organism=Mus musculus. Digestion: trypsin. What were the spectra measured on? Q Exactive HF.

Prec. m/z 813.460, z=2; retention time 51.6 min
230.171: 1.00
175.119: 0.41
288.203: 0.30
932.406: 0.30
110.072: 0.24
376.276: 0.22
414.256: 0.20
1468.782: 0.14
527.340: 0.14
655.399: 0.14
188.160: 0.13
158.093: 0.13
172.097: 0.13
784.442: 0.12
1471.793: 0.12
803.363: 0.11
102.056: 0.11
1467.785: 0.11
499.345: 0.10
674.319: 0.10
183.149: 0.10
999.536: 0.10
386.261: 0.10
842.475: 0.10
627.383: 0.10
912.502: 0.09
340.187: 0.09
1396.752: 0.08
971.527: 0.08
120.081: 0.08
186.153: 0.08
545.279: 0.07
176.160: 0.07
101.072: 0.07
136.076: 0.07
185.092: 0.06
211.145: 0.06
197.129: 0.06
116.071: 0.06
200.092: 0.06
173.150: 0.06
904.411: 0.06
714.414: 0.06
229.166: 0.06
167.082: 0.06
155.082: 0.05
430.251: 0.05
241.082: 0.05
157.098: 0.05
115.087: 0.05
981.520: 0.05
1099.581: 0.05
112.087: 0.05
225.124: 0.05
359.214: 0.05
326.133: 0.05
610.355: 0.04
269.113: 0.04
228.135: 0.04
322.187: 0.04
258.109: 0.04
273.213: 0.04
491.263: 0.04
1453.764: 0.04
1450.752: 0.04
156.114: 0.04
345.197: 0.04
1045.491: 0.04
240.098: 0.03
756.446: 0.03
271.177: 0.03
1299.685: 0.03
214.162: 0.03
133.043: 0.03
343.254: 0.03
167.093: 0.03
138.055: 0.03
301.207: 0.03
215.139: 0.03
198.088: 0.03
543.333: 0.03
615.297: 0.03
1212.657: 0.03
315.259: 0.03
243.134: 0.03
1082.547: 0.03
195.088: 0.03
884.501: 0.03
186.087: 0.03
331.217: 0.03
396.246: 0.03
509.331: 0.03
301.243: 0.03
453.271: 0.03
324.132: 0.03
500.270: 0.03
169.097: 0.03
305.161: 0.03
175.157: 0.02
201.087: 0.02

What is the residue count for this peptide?
The peptide is 12 residues long.

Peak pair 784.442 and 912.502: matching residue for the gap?
The interval measures 128.060 and matches glutamine (Q), residue mass 128.059.

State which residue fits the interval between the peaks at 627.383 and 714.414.
Gap 87.031: serine (S), residue mass 87.032.

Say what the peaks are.
m/z 175.119: y1
m/z 288.203: y2
m/z 627.383: y5
m/z 714.414: y6
m/z 842.475: y7
m/z 1099.581: y9
m/z 1212.657: y10
m/z 1299.685: y11
m/z 414.256: b2
m/z 527.340: b3
m/z 655.399: b4
m/z 784.442: b5
m/z 912.502: b6
m/z 999.536: b7
m/z 158.093: y1-NH3
m/z 271.177: y2-NH3
m/z 610.355: y5-NH3
m/z 1082.547: y9-NH3
m/z 396.246: b2-H2O
m/z 509.331: b3-H2O
m/z 981.520: b7-H2O
m/z 386.261: a2
m/z 499.345: a3
m/z 756.446: a5
m/z 884.501: a6
m/z 340.187: PLE internal
m/z 453.271: PLEL internal
m/z 101.072: imm. Q
m/z 102.056: imm. E
m/z 112.087: imm. R-NH3
m/z 230.171: cleaved tag

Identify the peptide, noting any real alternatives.
[+229.1629]-PSIQEQSPLELR (99%)

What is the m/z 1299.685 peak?
The ion y11 accounts for m/z 1299.685: the last 11 residues (SIQEQSPLELR), charge 1+.

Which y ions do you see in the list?
y1, y2, y5, y6, y7, y9, y10 and y11.

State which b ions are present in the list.
b2, b3, b4, b5, b6 and b7.

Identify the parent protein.
Xin actin-binding repeat-containing protein 1 (Xirp1, O70373), residues 207 to 218.